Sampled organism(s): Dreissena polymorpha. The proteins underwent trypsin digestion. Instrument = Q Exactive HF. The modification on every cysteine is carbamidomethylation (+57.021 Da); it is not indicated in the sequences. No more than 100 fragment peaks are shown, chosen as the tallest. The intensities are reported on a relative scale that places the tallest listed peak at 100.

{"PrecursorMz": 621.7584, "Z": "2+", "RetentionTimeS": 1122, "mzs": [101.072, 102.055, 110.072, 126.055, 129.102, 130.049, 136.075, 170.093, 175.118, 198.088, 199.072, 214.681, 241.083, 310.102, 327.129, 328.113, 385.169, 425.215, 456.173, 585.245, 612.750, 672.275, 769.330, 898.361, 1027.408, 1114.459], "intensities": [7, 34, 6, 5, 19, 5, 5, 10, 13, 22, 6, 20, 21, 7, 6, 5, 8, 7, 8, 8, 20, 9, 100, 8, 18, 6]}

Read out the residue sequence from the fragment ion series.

For the precursor at m/z 621.7584 in charge state 2+, the neutral mass is 1241.502 Da.

y series from the C-terminal end, starting value H2O + H+ (19.018):
y1 175.118: +156.100 = R
y3 425.215: +250.097 = a gap, perhaps S + Y
y4 585.245: +160.030 = C(+57.02)
y5 672.275: +87.030 = S
y6 769.330: +97.055 = P
y7 898.361: +129.031 = E
y8 1027.408: +129.047 = E
y9 1114.459: +87.051 = S
Subtract the last y ion from the whole peptide (MH+): 128.05 = Q

Result: QSEEPSC{250.097}R, incomplete where a mass is shown.

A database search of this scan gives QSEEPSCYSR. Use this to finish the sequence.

The gap of 250.097 is YS, calculated 250.095.
Whole peptide: calculated 1241.498 Da, measured 1241.502.

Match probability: 0.99
Fragment annotation: a1+ = 101.072, imm(E) = 102.055, imm(Y) = 136.075, y1+ = 175.118, b2-H2O+ = 198.088, b2-NH3+ = 199.072, b3-H2O+ = 327.129, b3-NH3+ = 328.113, y6++ = 385.169, y3+ = 425.215, b4-H2O+ = 456.173, y4+ = 585.245, parent-H2O++ = 612.750, y5+ = 672.275, y6+ = 769.330, y7+ = 898.361, y8+ = 1027.408, y9+ = 1114.459